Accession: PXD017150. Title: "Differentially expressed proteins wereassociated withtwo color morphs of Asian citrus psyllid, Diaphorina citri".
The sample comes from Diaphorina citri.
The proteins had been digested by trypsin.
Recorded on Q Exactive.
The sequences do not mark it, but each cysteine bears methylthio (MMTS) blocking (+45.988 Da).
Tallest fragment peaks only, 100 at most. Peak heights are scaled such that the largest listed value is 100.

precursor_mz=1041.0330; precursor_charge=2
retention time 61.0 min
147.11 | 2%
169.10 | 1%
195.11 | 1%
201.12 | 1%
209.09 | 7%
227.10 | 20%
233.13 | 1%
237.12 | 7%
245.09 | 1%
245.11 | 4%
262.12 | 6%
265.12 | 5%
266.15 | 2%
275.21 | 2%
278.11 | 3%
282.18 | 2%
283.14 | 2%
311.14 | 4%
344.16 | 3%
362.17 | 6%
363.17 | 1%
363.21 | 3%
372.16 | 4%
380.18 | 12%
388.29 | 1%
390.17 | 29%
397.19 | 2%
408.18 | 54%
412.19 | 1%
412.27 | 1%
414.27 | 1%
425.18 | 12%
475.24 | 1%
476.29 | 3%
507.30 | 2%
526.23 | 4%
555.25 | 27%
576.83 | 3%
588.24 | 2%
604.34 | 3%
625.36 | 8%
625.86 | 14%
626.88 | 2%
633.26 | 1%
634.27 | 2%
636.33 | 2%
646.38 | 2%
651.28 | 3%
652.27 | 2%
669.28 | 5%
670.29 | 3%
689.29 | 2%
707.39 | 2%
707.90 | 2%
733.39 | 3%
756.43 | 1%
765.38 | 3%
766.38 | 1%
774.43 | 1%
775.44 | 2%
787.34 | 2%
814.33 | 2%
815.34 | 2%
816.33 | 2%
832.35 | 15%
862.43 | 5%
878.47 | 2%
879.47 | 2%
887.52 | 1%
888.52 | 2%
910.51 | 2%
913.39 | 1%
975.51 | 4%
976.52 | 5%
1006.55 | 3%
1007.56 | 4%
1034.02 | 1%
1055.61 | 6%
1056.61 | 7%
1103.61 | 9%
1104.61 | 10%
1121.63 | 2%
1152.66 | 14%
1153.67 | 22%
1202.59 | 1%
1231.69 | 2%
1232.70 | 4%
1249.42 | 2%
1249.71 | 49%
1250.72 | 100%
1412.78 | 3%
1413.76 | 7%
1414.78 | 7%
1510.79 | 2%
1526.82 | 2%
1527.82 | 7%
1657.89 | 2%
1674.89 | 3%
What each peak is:
y1	147.11
y2	275.21
y3	388.29
y5	646.38
y6	774.43
y7	887.52
y9	1055.61
y10	1152.66
y10²⁺	576.83
y11	1249.71
y11²⁺	625.36
y12	1412.78
y13	1526.82
b2	245.11
b3	408.18
b4	555.25
b5	669.28
b6	832.35
y6-H2O	756.43
y11-H2O	1231.69
b2-H2O	227.10
b3-H2O	390.17
b5-H2O	651.28
b5-NH3	652.27
a3	380.18
internal PA	169.10
internal PP	195.11
internal TY-CO	237.12
internal FN	262.12
internal TY	265.12
internal PPA	266.15
internal NY	278.11
internal PAL	282.18
internal YF-CO	283.14
internal YF	311.14
internal TYF	412.19
internal YFN	425.18
internal PPPAL	476.29
internal PPALQ	507.30
internal TYFN	526.23
internal YFNY	588.24
internal PPPALQ	604.34
y9 iso1	1056.61
Leading candidate: (ac)-TTYFNYPPPALQEELKK 99%
Modifications: acetylation on the N-terminus | Calculated monoisotopic mass: 2080.0517 Da | Mass error: -0.1 ppm | Explained intensity: 54% | Bond coverage: 13 of 16 | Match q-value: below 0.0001 | From protein: fructose-bisphosphate aldolase (LOC103518161, A0A3Q0JFN1) | Protein positions: 2-18 | Order not fixed by the main ion series: T1-T2, P9-A10